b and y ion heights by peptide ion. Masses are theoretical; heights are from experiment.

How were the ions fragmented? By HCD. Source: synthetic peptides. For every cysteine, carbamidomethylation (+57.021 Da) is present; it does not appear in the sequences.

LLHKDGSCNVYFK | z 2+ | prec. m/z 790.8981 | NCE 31
-----
mz = 147.11 | i = 12.0 | ion = y1
mz = 227.18 | i = 2.0 | ion = b2
mz = 294.18 | i = 31.0 | ion = y2
mz = 364.23 | i = 43.0 | ion = b3
mz = 457.24 | i = 22.0 | ion = y3
mz = 492.33 | i = 9.0 | ion = b4
mz = 513.25 | i = 8.0 | ion = b9++
mz = 556.31 | i = 4.0 | ion = y4
mz = 562.78 | i = 12.0 | ion = b10++
mz = 607.36 | i = 8.0 | ion = b5
mz = 609.28 | i = 10.0 | ion = y10++
mz = 644.31 | i = 8.0 | ion = b11++
mz = 664.38 | i = 1.0 | ion = b6
mz = 670.36 | i = 3.0 | ion = y5
mz = 677.81 | i = 100.0 | ion = y11++
mz = 717.85 | i = 4.0 | ion = b12++
mz = 734.36 | i = 13.0 | ion = y12++
mz = 751.41 | i = 1.0 | ion = b7
mz = 830.39 | i = 3.0 | ion = y6
mz = 911.44 | i = 2.0 | ion = b8
mz = 917.42 | i = 2.0 | ion = y7
mz = 974.44 | i = 18.0 | ion = y8
mz = 1025.48 | i = 6.0 | ion = b9
mz = 1089.47 | i = 47.0 | ion = y9
mz = 1124.55 | i = 11.0 | ion = b10
mz = 1217.56 | i = 33.0 | ion = y10
mz = 1287.61 | i = 11.0 | ion = b11
mz = 1354.62 | i = 7.0 | ion = y11
mz = 1434.68 | i = 3.0 | ion = b12
-----

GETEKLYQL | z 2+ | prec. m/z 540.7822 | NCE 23
-----
mz = 132.10 | i = 60.0 | ion = y1
mz = 187.07 | i = 82.0 | ion = b2
mz = 260.16 | i = 42.0 | ion = y2
mz = 288.12 | i = 17.0 | ion = b3
mz = 411.21 | i = 16.0 | ion = b7++
mz = 417.16 | i = 7.0 | ion = b4
mz = 423.22 | i = 14.0 | ion = y3
mz = 447.75 | i = 31.0 | ion = y7++
mz = 475.23 | i = 42.0 | ion = b8++
mz = 536.31 | i = 4.0 | ion = y4
mz = 545.26 | i = 10.0 | ion = b5
mz = 658.34 | i = 36.0 | ion = b6
mz = 664.40 | i = 22.0 | ion = y5
mz = 793.45 | i = 27.0 | ion = y6
mz = 821.40 | i = 95.0 | ion = b7
mz = 894.49 | i = 100.0 | ion = y7
mz = 949.46 | i = 92.0 | ion = b8
-----

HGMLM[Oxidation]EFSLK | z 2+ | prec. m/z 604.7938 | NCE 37
-----
mz = 147.11 | i = 81.0 | ion = y1
mz = 195.09 | i = 100.0 | ion = b2
mz = 260.20 | i = 36.0 | ion = y2
mz = 293.63 | i = 13.0 | ion = b5++
mz = 326.13 | i = 39.0 | ion = b3
mz = 347.23 | i = 35.0 | ion = y3
mz = 358.15 | i = 8.0 | ion = b6++
mz = 385.69 | i = 3.0 | ion = y6++
mz = 439.21 | i = 38.0 | ion = b4
mz = 475.20 | i = 4.0 | ion = b8++
mz = 494.30 | i = 25.0 | ion = y4
mz = 507.75 | i = 8.0 | ion = y8++
mz = 586.25 | i = 26.0 | ion = b5
mz = 623.34 | i = 12.0 | ion = y5
mz = 715.29 | i = 41.0 | ion = b6
mz = 770.38 | i = 12.0 | ion = y6
mz = 862.36 | i = 8.0 | ion = b7
mz = 883.46 | i = 4.0 | ion = y7
mz = 949.39 | i = 11.0 | ion = b8
mz = 1014.50 | i = 3.0 | ion = y8
mz = 1071.52 | i = 9.0 | ion = y9
-----

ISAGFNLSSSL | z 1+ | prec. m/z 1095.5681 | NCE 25
-----
mz = 329.18 | i = 3.0 | ion = b4
mz = 393.20 | i = 7.0 | ion = y4
mz = 476.25 | i = 11.0 | ion = b5
mz = 506.28 | i = 9.0 | ion = y5
mz = 590.29 | i = 78.0 | ion = b6
mz = 620.33 | i = 32.0 | ion = y6
mz = 703.38 | i = 100.0 | ion = b7
mz = 767.39 | i = 12.0 | ion = y7
mz = 790.41 | i = 41.0 | ion = b8
mz = 824.41 | i = 20.0 | ion = y8
mz = 877.44 | i = 27.0 | ion = b9
mz = 895.45 | i = 40.0 | ion = y9
mz = 964.47 | i = 30.0 | ion = b10
mz = 982.48 | i = 16.0 | ion = y10
-----

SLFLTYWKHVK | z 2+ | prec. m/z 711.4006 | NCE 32
-----
mz = 147.11 | i = 24.0 | ion = y1
mz = 201.12 | i = 100.0 | ion = b2
mz = 246.18 | i = 22.0 | ion = y2
mz = 348.19 | i = 92.0 | ion = b3
mz = 383.24 | i = 60.0 | ion = y3
mz = 430.74 | i = 3.0 | ion = y6++
mz = 461.28 | i = 8.0 | ion = b4
mz = 481.27 | i = 16.0 | ion = y7++
mz = 511.34 | i = 25.0 | ion = y4
mz = 537.81 | i = 17.0 | ion = y8++
mz = 562.32 | i = 5.0 | ion = b5
mz = 588.81 | i = 5.0 | ion = b9++
mz = 611.34 | i = 36.0 | ion = y9++
mz = 638.35 | i = 3.0 | ion = b10++
mz = 667.88 | i = 5.0 | ion = y10++
mz = 697.41 | i = 33.0 | ion = y5
mz = 725.39 | i = 1.0 | ion = b6
mz = 860.48 | i = 37.0 | ion = y6
mz = 911.47 | i = 3.0 | ion = b7
mz = 961.53 | i = 70.0 | ion = y7
mz = 1074.61 | i = 32.0 | ion = y8
mz = 1176.62 | i = 1.0 | ion = b9
mz = 1221.68 | i = 21.0 | ion = y9
mz = 1275.69 | i = 3.0 | ion = b10
-----

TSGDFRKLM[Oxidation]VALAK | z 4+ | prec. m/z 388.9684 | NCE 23
-----
mz = 147.11 | i = 4.0 | ion = y1
mz = 189.09 | i = 5.0 | ion = b2
mz = 218.15 | i = 1.0 | ion = y2
mz = 331.23 | i = 2.0 | ion = y3
mz = 361.14 | i = 5.0 | ion = b4
mz = 398.25 | i = 44.0 | ion = y10+++
mz = 402.27 | i = 2.0 | ion = y4
mz = 436.59 | i = 1.0 | ion = y11+++
mz = 455.60 | i = 35.0 | ion = y12+++
mz = 484.61 | i = 100.0 | ion = y13+++
mz = 501.34 | i = 1.0 | ion = y5
mz = 654.38 | i = 1.0 | ion = y11++
-----

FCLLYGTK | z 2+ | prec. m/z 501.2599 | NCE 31
-----
mz = 147.11 | i = 5.0 | ion = y1
mz = 248.16 | i = 5.0 | ion = y2
mz = 305.18 | i = 20.0 | ion = y3
mz = 308.11 | i = 37.0 | ion = b2
mz = 421.19 | i = 9.0 | ion = b3
mz = 427.73 | i = 6.0 | ion = y7++
mz = 468.25 | i = 35.0 | ion = y4
mz = 534.27 | i = 1.0 | ion = b4
mz = 581.33 | i = 34.0 | ion = y5
mz = 694.41 | i = 100.0 | ion = y6
mz = 854.44 | i = 52.0 | ion = y7
-----